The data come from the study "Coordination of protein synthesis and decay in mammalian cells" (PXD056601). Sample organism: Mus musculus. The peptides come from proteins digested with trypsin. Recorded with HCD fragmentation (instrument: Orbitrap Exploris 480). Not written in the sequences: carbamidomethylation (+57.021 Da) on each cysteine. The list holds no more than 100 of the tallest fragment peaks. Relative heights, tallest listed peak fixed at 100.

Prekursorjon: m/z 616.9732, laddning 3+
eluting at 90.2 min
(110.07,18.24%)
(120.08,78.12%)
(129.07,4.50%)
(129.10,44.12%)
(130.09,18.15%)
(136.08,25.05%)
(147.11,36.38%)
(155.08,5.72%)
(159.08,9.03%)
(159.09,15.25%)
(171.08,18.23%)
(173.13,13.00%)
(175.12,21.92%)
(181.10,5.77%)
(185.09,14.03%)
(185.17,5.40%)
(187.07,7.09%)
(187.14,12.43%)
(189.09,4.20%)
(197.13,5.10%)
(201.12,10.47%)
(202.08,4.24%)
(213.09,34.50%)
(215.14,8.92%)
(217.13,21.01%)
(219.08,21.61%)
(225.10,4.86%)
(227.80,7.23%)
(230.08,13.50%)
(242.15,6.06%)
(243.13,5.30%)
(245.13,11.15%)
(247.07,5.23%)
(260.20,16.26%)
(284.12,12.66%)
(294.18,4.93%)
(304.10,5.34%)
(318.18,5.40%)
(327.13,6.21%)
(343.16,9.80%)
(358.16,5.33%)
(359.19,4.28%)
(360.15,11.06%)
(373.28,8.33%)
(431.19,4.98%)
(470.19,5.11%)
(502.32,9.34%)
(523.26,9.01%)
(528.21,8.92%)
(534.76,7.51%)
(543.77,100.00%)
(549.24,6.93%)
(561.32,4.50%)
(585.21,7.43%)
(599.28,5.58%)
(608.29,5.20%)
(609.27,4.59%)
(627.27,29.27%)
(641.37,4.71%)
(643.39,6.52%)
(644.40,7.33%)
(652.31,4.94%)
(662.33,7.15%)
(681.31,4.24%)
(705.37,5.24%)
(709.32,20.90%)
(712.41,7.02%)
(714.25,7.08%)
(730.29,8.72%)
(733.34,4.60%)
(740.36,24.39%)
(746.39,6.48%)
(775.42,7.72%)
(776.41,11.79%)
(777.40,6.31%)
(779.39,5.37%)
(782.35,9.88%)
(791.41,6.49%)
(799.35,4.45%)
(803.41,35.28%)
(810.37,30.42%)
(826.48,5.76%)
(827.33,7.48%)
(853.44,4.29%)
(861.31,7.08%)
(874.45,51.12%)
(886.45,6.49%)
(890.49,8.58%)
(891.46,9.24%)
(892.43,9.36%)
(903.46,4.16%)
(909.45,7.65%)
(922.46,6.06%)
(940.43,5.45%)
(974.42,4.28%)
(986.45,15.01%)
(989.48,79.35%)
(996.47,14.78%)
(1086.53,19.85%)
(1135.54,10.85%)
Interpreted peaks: 110.07: imm(H); 136.08: imm(Y); 175.12: y_1+; 225.10: b_2+; 523.26: y_4+; 528.21: b_5+; 599.28: a_6+; 609.27: b_6-H2O+; 627.27: b_6+; 652.31: y_5+; 709.32: y_6+; 740.36: b_7+; 810.37: y_7+; 853.44: b_8+; 909.45: y_8+; 922.46: b_9-H2O+; 996.47: y_9+
Ranking: {"HSSTDVLLSVTGEQYGR": "very strong"}
Precursor error: -1.9 ppm
Matched intensity: 18%
Cleavages seen: 11 of 16
Protein match: Stromal cell-derived factor 2 (Sdf2, Q9DCT5)
Location: 152-168
Precursor neutral mass: 1847.898 Da
Stretches of unproven order: H1-S2, S3-D5, Q14-G16